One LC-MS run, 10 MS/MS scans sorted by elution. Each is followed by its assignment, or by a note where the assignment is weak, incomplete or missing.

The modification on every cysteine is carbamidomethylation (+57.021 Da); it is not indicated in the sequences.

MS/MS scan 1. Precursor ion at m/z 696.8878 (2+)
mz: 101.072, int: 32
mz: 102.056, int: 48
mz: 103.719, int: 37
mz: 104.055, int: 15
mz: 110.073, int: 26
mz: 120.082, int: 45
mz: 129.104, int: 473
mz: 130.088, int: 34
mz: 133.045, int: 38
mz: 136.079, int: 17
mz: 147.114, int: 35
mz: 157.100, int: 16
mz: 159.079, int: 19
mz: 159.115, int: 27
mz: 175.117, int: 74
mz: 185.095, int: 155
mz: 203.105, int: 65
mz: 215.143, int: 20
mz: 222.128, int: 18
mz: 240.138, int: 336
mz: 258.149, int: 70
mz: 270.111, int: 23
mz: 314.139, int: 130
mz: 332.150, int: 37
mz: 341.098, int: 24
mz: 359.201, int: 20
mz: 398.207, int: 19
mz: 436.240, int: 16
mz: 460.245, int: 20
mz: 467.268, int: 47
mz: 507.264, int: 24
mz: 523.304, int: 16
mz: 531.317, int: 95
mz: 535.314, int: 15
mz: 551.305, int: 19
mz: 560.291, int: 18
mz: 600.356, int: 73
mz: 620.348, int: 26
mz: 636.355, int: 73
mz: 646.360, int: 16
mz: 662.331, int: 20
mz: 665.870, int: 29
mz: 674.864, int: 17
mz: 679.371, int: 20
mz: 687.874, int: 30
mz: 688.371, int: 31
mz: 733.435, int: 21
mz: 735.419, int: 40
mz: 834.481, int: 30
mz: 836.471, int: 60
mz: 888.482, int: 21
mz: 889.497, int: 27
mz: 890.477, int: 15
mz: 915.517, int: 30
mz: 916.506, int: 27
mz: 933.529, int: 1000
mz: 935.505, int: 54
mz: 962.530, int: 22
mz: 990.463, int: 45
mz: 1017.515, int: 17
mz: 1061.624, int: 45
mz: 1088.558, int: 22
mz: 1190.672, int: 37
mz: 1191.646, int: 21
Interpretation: TTEKPTVTVNFR
P(correct): 99%
Other contenders: none
Calculated mass: 1391.7409 Da; Species: Homo sapiens; Neutral mass: 1391.761 Da
Fragment annotation: y3 at 436.24; y4 at 535.31; y5 at 636.36; y6 at 735.42; y7 at 836.47; y8 at 933.53; y8²⁺ at 467.27; y9 at 1061.62; y9²⁺ at 531.32; y10 at 1190.67; y11²⁺ at 646.36; b2 at 203.11; b3 at 332.15; b4 at 460.25; y8-H2O at 915.52; y8-NH3 at 916.51; b2-H2O at 185.10; b3-H2O at 314.14; parent-H2O²⁺ at 687.87; parent-NH3²⁺ at 688.37; internal-EK-H2O at 240.14; internal-EK at 258.15; Imm-E at 102.06; Imm-F at 120.08

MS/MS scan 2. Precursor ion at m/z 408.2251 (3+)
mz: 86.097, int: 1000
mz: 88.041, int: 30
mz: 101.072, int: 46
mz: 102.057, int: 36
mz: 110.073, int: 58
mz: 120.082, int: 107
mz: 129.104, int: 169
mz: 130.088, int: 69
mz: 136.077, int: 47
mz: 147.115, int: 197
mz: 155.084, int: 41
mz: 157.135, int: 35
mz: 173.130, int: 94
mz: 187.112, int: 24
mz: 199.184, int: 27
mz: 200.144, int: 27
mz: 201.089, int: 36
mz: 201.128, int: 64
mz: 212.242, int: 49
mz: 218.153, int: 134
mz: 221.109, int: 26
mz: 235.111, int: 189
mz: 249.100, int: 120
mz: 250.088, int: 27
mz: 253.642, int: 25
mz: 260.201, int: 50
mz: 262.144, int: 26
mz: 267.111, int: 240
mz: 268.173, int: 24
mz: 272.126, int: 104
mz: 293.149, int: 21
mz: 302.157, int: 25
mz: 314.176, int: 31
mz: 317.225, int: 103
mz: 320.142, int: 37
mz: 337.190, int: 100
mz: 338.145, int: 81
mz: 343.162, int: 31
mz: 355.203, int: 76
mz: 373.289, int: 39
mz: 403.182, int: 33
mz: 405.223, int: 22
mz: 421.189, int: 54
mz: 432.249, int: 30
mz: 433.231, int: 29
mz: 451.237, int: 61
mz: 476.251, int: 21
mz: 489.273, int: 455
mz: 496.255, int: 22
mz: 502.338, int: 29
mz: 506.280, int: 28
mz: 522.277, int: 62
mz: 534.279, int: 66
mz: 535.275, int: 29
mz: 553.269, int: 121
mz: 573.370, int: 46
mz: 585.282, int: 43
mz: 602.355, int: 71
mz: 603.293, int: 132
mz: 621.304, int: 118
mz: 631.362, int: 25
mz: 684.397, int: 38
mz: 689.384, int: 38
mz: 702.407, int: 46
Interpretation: EHPGLSIGDVAK
P(correct): 99%
Other contenders: none
Calculated mass: 1221.6354 Da; Neutral mass: 1221.653 Da
Fragment annotation: y1 at 147.12; y2 at 218.15; y3 at 317.23; y4 at 432.25; y5 at 489.27; y6 at 602.36; y7 at 689.38; b2 at 267.11; b4 at 421.19; b5 at 534.28; b6 at 621.30; y1-H2O at 129.10; y1-NH3 at 130.09; y2-H2O at 200.14; y2-NH3 at 201.13; b2-H2O at 249.10; b4-H2O at 403.18; b6-H2O at 603.29; a1 at 102.06; a5 at 506.28; internal-PG at 155.08; internal-GDV at 272.13; internal-GDVA at 343.16; internal-PGLS at 355.20; Imm-L/I at 86.10; Imm-D at 88.04; Imm-H at 110.07

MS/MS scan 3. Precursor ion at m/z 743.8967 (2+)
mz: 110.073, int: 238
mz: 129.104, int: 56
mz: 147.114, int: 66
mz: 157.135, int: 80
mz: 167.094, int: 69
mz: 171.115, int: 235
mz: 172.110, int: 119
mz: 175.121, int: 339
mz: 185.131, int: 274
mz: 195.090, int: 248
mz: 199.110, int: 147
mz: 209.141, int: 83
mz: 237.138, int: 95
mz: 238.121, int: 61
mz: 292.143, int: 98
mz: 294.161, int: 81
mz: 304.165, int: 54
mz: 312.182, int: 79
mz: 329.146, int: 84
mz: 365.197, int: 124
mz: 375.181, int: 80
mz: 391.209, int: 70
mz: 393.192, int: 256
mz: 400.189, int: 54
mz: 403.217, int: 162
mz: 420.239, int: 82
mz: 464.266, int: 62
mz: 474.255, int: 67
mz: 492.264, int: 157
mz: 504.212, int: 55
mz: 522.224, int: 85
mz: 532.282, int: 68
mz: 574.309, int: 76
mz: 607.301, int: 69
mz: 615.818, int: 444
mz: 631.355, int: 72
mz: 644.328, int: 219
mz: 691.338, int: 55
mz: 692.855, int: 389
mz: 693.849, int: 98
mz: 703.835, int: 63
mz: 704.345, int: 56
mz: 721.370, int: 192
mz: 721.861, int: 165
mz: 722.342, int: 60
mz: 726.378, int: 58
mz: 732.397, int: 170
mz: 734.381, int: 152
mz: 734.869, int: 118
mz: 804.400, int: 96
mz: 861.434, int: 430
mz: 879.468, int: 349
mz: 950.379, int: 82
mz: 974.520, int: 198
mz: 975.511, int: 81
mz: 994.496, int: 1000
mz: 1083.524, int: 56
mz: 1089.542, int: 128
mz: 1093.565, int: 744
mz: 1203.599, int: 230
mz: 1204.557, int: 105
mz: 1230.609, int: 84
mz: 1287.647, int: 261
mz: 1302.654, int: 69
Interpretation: IAVNDLGTEYVHR
P(correct): 99%
Other contenders: none
Calculated mass: 1485.7576 Da; Species: Homo sapiens; Neutral mass: 1485.779 Da
Fragment annotation: y1 at 175.12; y2 at 312.18; y4 at 574.31; y6 at 804.40; y7 at 861.43; y8 at 974.52; y9 at 1089.54; y10 at 1203.60; y11 at 1302.65; b2 at 185.13; a2 at 157.14; internal-VND at 329.15; internal-AVND at 400.19; Imm-H at 110.07

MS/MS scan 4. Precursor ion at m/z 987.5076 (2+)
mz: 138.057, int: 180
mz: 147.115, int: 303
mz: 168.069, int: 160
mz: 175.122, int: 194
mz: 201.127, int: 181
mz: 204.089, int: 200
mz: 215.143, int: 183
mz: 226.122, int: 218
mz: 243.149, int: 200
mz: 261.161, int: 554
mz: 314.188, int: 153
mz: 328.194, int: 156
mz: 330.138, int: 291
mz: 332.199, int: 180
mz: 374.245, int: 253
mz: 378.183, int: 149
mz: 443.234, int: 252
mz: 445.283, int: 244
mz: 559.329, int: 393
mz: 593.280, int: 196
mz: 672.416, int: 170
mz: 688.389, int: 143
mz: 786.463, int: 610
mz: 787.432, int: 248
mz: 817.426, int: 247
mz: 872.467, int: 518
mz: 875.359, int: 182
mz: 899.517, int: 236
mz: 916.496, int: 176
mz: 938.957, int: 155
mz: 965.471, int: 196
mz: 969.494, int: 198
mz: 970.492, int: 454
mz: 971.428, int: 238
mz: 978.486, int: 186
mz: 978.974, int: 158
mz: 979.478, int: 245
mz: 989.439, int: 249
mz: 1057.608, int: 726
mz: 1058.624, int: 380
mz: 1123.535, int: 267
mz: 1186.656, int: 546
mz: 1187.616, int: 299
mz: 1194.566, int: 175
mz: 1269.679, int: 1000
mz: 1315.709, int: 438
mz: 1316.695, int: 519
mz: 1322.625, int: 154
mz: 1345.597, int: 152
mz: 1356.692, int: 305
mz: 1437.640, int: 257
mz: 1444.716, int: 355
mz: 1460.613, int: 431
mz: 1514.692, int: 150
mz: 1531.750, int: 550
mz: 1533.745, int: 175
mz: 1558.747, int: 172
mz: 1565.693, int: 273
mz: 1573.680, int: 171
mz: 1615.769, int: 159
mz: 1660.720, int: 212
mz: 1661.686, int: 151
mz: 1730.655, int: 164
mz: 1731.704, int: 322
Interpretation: LSGGQSEEEASINLNAINK
P(correct): 99%
Other contenders: none
Calculated mass: 1972.9702 Da; Species: Homo sapiens; Neutral mass: 1973.001 Da
Fragment annotation: y1 at 147.12; y2 at 261.16; y3 at 374.25; y4 at 445.28; y5 at 559.33; y6 at 672.42; y7 at 786.46; y8 at 899.52; y10 at 1057.61; y11 at 1186.66; y12 at 1315.71; y13 at 1444.72; y14 at 1531.75; b2 at 201.13; b5 at 443.23; y2-H2O at 243.15; parent-H2O²⁺ at 978.49; parent-NH3²⁺ at 978.97; parent-NH3²⁺ isotope at 979.48

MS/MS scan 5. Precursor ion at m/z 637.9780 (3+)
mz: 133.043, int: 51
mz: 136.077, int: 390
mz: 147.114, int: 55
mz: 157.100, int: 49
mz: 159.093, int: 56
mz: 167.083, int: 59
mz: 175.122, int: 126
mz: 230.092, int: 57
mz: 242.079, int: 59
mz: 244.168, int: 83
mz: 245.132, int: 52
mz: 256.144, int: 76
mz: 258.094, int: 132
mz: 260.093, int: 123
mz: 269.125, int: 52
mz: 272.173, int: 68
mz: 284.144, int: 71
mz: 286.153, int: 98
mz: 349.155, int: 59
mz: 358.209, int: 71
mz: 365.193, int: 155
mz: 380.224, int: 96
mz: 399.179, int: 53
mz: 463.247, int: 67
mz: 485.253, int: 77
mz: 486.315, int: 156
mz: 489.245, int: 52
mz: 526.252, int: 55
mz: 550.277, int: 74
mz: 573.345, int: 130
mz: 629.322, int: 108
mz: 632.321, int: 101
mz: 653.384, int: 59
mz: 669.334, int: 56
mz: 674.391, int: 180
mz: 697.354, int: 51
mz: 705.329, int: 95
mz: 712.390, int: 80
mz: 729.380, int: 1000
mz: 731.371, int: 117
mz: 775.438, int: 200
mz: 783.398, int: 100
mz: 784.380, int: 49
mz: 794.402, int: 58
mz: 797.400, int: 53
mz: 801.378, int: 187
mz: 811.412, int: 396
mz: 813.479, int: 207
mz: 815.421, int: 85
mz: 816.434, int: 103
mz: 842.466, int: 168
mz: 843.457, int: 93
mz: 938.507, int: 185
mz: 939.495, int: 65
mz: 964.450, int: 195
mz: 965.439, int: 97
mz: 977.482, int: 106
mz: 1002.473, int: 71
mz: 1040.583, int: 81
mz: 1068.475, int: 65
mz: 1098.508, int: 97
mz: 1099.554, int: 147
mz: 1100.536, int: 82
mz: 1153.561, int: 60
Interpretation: DGSITGPWCYTTSPTLR
P(correct): 90%
Other contenders: none
Calculated mass: 1910.8833 Da; Species: Bos taurus; Neutral mass: 1910.912 Da
Fragment annotation: y1 at 175.12; y4 at 486.32; y5 at 573.35; y6 at 674.39; y7 at 775.44; y8 at 938.51; b3 at 260.09; b3-H2O at 242.08; Imm-C(cam) at 133.04; Imm-Y at 136.08; Imm-W at 159.09

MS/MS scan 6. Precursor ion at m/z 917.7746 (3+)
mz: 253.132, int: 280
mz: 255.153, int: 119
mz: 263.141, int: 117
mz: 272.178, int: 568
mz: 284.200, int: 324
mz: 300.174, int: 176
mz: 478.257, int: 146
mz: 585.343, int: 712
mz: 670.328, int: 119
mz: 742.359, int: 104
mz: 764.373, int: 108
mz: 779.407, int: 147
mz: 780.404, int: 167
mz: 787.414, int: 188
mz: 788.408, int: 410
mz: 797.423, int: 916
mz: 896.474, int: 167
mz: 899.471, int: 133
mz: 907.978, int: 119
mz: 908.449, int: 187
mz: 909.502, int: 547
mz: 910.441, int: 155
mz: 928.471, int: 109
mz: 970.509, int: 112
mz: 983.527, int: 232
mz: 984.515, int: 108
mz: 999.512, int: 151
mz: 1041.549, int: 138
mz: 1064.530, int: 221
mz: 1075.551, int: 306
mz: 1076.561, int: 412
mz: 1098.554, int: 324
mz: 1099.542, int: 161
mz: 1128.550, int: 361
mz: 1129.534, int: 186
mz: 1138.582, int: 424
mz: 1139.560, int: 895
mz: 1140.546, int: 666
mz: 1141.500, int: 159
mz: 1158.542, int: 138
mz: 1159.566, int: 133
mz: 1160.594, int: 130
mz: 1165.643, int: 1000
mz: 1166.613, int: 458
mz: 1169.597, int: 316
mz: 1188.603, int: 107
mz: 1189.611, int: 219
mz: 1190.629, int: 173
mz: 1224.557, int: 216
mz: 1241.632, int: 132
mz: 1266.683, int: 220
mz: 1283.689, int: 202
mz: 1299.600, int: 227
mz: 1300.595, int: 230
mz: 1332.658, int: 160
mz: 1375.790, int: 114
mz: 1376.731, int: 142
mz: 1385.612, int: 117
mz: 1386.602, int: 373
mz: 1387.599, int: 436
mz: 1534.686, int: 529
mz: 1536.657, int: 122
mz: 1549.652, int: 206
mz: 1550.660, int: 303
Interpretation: AYHEQLSVAEITNACFEPAN[+0.9840]QMVK
P(correct): 65%
Other contenders: AYHEQLSVAEITNACFEPANQ[+0.9840]MVK, probability 15%
The site of the modification is ambiguous.
Neutral mass: 2750.302 Da
Fragment annotation (first sequence): y7 at 788.41; y9 at 1064.53; y10 at 1224.56; b6 at 742.36; b8 at 928.47; b9 at 999.51; b10 at 1128.55; b11 at 1241.63

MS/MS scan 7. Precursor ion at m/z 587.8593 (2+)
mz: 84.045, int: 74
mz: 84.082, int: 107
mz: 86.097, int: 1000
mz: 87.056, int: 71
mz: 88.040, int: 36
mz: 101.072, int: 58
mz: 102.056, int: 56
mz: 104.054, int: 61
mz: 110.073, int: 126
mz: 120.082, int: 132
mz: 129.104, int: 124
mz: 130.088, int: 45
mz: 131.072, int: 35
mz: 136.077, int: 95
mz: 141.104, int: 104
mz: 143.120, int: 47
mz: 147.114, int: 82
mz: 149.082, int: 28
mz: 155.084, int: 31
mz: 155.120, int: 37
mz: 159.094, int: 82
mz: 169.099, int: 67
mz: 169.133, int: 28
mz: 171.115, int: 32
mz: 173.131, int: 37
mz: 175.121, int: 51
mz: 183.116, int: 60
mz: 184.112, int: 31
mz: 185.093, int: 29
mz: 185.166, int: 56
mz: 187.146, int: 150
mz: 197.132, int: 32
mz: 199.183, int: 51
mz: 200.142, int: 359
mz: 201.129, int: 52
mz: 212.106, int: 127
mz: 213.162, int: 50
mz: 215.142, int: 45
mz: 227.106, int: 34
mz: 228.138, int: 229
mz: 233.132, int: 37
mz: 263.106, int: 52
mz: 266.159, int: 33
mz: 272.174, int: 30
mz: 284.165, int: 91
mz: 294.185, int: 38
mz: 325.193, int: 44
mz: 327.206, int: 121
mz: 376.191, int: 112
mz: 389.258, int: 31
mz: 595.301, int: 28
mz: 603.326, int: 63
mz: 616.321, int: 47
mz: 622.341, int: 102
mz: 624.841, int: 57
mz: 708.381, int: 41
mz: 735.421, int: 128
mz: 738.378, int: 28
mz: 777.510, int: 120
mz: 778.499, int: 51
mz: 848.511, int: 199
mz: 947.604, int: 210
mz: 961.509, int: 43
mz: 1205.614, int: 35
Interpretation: NIVLLTQAFR
P(correct): 98%
Other contenders: none
Calculated mass: 1173.6870 Da; Neutral mass: 1173.704 Da
Fragment annotation: y1 at 175.12; y5 at 622.34; y6 at 735.42; y7 at 848.51; b2 at 228.14; b3 at 327.21; a1 at 87.06; a2 at 200.14; internal-IV-CO at 185.17; internal-LT-CO at 187.15; internal-LT-H2O at 197.13; internal-IV at 213.16; internal-LT at 215.14; Imm-Q-NH3 at 84.05; Imm-L/I at 86.10; Imm-Q at 101.07; Imm-F at 120.08

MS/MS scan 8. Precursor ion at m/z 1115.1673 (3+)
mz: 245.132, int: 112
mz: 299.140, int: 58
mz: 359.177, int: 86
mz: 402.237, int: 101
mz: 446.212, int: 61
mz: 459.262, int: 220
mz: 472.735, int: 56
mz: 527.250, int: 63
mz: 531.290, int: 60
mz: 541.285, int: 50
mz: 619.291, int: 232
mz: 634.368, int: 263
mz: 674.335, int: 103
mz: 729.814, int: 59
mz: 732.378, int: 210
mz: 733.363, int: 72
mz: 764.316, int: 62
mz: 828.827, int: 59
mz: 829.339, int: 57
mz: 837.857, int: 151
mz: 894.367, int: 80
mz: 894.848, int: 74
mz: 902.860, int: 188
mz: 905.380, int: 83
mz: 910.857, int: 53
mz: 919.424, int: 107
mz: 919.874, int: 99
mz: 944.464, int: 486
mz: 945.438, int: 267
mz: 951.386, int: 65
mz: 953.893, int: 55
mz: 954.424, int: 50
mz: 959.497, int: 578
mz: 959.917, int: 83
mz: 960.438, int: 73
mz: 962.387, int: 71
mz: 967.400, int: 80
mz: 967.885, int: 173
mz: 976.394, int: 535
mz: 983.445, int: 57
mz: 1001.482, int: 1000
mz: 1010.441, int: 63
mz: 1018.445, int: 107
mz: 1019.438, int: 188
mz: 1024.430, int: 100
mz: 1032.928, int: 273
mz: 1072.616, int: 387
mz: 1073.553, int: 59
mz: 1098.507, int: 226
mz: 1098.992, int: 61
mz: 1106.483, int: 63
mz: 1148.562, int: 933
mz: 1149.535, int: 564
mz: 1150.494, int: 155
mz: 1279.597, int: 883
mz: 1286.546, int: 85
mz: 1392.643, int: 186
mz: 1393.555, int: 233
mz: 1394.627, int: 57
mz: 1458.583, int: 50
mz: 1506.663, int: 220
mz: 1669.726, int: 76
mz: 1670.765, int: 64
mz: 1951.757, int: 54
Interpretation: FPNSLDQTDMHGDSEYNIMFGPDICGPGTK
P(correct): 90%
Other contenders: none
Calculated mass: 3342.4268 Da; Species: Homo sapiens; Neutral mass: 3342.480 Da
Fragment annotation: y4 at 402.24; y5 at 459.26; y6 at 619.29; y7 at 732.38; y9 at 944.46; y9²⁺ at 472.74; y10 at 1001.48; y11 at 1148.56; y12 at 1279.60; y13 at 1392.64; b2 at 245.13; b3 at 359.18; b4 at 446.21; b9 at 1018.45; b11 at 1286.55; b13 at 1458.58; b13²⁺ at 729.81; b15²⁺ at 837.86; b17 at 1951.76; b17²⁺ at 976.39; b18²⁺ at 1032.93; y10-H2O at 983.45; b5-H2O at 541.29; b14-H2O²⁺ at 764.32; b15-H2O²⁺ at 828.83; b15-NH3²⁺ at 829.34; b16-NH3²⁺ at 910.86; b17-H2O²⁺ at 967.40; b17-NH3²⁺ at 967.89; b18-NH3²⁺ at 1024.43; internal-PNS at 299.14; internal-PNSLD at 527.25

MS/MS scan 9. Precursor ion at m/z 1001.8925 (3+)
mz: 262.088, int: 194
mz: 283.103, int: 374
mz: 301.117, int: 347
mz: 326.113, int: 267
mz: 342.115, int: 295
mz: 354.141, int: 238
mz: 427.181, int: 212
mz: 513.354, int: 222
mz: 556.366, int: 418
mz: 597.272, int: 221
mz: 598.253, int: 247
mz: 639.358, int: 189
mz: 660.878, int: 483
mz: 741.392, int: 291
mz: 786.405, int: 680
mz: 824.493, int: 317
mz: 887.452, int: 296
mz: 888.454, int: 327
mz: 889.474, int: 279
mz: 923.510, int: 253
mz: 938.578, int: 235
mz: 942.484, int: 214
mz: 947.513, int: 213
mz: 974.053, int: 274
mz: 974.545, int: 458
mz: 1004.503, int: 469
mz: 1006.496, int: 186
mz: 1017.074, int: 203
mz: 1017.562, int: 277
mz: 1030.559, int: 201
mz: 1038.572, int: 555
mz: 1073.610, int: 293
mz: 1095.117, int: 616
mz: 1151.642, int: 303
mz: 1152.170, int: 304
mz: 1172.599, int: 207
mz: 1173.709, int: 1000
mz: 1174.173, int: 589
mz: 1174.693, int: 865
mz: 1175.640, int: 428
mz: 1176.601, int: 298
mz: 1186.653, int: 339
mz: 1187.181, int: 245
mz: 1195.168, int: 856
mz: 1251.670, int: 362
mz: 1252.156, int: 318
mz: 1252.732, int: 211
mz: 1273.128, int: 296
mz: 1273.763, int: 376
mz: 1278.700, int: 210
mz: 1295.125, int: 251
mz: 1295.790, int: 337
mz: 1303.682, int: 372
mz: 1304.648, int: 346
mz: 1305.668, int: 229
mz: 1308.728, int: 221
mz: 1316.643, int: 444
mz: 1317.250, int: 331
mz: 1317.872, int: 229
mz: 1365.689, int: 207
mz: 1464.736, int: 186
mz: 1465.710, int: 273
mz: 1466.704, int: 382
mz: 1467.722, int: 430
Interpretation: EGNASGVSLLEALDTILPPTRPTDK[+43.0058]PLR
P(correct): 30%
Other contenders: none
Neutral mass: 3002.656 Da
Fragment annotation: y4 at 556.37; y11²⁺ at 660.88; y14²⁺ at 824.49; y17²⁺ at 974.05; y18²⁺ at 1038.57; y19²⁺ at 1095.12; y20²⁺ at 1151.64; y21²⁺ at 1195.17; b3 at 301.12; y21-NH3²⁺ at 1186.65; b3-H2O at 283.10; b4-H2O at 354.14; b7-H2O at 597.27; b7-NH3 at 598.25

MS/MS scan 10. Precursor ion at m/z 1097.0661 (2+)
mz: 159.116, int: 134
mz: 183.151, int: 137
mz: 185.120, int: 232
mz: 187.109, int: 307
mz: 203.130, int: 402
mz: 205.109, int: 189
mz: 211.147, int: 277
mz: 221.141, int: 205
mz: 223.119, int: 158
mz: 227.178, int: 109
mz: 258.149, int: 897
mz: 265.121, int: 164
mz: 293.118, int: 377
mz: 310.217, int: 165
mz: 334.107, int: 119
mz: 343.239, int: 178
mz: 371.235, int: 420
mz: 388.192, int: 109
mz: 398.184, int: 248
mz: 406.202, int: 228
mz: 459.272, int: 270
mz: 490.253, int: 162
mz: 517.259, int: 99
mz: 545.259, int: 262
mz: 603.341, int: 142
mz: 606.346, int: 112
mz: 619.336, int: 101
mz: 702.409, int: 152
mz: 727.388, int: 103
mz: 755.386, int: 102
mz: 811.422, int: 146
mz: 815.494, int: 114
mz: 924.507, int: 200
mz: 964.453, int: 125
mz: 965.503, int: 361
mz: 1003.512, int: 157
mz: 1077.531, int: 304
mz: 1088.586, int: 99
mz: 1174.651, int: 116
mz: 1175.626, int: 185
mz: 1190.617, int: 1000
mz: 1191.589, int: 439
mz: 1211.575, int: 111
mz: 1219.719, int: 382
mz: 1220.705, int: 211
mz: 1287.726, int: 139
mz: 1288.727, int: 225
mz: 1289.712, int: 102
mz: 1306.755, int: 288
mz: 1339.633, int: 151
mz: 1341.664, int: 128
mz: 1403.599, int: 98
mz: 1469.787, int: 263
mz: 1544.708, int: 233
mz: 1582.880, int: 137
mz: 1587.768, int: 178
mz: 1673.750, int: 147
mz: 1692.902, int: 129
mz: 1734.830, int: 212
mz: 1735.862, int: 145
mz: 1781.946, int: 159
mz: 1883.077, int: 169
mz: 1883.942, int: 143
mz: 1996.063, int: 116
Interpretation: HEPVGVCGQIIPWNFPLVM
P(correct): 60%
Other contenders: none
Neutral mass: 2192.118 Da
Fragment annotation: y4 at 459.27; y5 at 606.35; y8 at 1003.51; b6 at 619.34; b9 at 964.45; b10 at 1077.53; b11 at 1190.62; b14 at 1587.77; b15 at 1734.83

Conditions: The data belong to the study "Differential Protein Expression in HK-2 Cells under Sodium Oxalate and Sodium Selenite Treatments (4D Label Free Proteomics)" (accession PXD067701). The sample originates from Homo sapiens. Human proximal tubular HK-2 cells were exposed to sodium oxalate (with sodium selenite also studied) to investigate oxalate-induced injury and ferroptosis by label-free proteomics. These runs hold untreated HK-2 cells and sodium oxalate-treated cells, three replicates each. Conditions of this sample: strain: HK-2; material: cells; treatment: sodium oxalate. Digestion: trypsin. How were the spectra acquired? On Q Exactive, using HCD.